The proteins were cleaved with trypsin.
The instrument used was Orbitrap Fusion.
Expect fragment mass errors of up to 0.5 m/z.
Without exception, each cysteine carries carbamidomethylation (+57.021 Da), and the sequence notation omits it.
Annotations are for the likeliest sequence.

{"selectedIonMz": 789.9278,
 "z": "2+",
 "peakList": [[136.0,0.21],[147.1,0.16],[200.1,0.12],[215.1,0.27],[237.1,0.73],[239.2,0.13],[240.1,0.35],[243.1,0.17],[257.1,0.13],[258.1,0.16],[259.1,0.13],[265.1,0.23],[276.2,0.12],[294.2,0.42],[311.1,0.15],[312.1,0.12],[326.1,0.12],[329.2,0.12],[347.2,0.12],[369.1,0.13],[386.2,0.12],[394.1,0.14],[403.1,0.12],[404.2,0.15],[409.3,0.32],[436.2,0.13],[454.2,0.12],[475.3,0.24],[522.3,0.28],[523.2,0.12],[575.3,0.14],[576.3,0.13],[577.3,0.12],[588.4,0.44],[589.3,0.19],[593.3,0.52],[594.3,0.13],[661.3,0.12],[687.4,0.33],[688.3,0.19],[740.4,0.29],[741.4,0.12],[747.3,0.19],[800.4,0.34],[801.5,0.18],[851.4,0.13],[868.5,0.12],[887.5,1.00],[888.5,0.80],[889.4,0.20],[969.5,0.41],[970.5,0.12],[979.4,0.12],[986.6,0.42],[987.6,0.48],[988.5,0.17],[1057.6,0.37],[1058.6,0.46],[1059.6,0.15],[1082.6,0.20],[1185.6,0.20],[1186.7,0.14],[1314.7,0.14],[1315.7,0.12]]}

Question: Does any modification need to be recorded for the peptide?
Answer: No reportable modification.

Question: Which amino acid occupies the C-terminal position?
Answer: R, arginine.

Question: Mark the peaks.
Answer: {"136.0": "imm. Y", "237.1": "a2", "265.1": "b2", "276.2": "y2", "329.2": "y3-H2O", "347.2": "y3", "386.2": "y4-H2O", "394.1": "b3", "404.2": "y4", "475.3": "y5", "522.3": "b4", "523.2": "b4 isotope", "575.3": "b5-H2O", "588.4": "y6", "589.3": "y6 isotope", "593.3": "b5 or y12 2+", "687.4": "y7", "688.3": "y7 isotope", "800.4": "y8", "801.5": "y8 isotope", "887.5": "y9", "986.6": "y10", "1057.6": "y11", "1185.6": "y12", "1186.7": "y12 isotope", "1314.7": "y13", "1315.7": "y13 isotope"}

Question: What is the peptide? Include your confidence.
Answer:
1) TYEQAVSLVLAGATR, 99%

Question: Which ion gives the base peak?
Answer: The identity of the m/z 887.5 peak is y9: the last 9 residues (SLVLAGATR), charge 1+.

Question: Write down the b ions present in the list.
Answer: b2, b3 and b4.

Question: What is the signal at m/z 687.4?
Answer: The m/z 687.4 peak is y7, meaning the last 7 residues (VLAGATR), charge 1+.